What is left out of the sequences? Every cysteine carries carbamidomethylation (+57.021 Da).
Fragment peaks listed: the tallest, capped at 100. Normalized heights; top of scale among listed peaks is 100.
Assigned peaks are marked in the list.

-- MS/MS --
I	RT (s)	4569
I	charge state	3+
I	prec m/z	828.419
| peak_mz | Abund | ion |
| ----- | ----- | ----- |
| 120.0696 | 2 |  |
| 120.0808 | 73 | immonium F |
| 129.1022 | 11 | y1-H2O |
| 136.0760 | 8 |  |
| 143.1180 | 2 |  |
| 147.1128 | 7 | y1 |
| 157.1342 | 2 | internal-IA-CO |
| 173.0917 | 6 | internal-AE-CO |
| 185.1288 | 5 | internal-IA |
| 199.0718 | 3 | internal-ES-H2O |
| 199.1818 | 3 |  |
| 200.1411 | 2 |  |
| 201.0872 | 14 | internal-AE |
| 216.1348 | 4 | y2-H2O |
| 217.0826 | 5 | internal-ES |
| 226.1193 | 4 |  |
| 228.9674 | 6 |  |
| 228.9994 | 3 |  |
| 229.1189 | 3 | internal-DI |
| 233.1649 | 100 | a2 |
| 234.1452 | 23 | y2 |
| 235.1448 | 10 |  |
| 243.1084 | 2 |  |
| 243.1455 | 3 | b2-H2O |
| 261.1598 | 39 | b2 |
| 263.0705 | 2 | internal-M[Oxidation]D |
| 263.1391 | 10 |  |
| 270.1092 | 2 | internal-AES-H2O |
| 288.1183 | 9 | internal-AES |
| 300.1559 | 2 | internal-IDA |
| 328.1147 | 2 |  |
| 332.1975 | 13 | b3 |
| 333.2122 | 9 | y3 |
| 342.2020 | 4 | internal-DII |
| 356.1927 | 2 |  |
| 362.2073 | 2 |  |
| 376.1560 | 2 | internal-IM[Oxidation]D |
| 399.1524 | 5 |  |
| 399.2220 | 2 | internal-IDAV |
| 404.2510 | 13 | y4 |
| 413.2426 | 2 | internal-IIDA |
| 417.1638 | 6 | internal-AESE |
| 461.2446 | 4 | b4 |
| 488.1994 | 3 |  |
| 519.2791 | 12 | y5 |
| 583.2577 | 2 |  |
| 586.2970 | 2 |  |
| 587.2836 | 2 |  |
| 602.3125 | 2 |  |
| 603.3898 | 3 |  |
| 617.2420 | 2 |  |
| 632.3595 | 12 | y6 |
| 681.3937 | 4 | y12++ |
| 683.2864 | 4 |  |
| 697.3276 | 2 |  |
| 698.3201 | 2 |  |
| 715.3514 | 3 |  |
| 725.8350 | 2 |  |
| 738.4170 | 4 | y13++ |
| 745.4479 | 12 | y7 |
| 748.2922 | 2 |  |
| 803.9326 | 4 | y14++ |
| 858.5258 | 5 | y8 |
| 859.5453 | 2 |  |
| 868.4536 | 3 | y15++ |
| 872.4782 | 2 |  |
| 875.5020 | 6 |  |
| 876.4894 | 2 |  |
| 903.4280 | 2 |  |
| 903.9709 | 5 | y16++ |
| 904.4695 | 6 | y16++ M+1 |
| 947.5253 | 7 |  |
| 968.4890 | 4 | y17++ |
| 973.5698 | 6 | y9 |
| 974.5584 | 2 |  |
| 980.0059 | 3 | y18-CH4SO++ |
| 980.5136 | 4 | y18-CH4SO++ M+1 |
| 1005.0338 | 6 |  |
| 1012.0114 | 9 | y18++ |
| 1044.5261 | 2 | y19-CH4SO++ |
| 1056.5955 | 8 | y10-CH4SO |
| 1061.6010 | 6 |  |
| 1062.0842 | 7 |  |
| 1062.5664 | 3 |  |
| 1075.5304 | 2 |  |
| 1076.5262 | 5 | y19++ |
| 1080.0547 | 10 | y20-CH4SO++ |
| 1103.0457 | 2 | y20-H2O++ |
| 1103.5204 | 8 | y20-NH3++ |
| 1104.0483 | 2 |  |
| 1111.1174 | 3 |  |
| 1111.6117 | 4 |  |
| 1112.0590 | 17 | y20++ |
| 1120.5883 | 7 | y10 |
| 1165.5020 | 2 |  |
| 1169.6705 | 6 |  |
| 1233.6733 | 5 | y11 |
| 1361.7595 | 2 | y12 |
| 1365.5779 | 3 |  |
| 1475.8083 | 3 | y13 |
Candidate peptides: {"FIAESEAEMNKIM[Oxidation]DIIIDAVSK": "secure, 99%"}
PTMs: oxidation on M13
Chemical formula: C108H179N25O37S2
Calculated mass: 2482.2335 Da
Intensity explained: 77%
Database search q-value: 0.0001

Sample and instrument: Conditions of this sample: organism: Metallosphaera javensis; material: whole cells; treatment: none (host monoculture). Protease used: trypsin. Instrument used: Orbitrap Exploris 480. Fragmentation used: HCD.